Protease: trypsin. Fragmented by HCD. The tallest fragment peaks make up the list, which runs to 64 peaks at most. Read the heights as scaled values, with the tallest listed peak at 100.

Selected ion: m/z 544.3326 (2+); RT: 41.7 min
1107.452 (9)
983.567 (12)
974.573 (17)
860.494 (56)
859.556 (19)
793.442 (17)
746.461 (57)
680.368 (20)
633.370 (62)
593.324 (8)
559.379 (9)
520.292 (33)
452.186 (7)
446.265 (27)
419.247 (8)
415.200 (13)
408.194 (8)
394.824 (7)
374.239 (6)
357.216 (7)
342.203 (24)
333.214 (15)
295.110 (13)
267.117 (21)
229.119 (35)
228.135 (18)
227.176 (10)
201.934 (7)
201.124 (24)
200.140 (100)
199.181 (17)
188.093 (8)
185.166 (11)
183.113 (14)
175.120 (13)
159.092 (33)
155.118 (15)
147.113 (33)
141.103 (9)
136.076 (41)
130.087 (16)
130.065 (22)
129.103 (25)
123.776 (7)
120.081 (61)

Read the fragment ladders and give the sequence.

At charge 2+, a precursor m/z of 544.3326 gives a neutral mass of 1086.651 Da.

y series (read from the C-terminus; start 19.018, water plus a proton):
y1 175.120: +156.102 = R
y3 419.247: +244.127 = a mass that would fit F + P, or L/I + M
y4 520.292: +101.045 = T
y6 746.461: +226.169 = perhaps L/I + L/I
y8 974.573: +228.112 = a mass that would fit D + L/I, or E + V, or M + P
The gap from the last y ion to the whole peptide (MH+) is 113.08, which corresponds to L/I

Stepping through the b ions from the N-terminus, beginning from a proton (1.007):
b2 229.119: +228.112 = a mass that would fit D + L/I, or E + V, or M + P
b3 342.203: +113.084 = L/I

From b 229.119, y 974.573 and the neutral mass: 115.03 = D

Combined: LDL{226.169}T{244.127}R. These steps give only the mass of each gap. Any L could be I.

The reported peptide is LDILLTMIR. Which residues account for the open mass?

The gap of 226.169 is LL, calculated 226.168.
The gap of 244.127 is MI, calculated 244.125.
Total: 1086.647 Da calculated, 1086.651 Da from the precursor.

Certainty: high
Ion assignments:
ion	m/z
y6+	746.461
b2+	229.119
y4+	520.292
a2+	201.124
b3+	342.203
y8+	974.573
y1+	175.120
y3+	419.247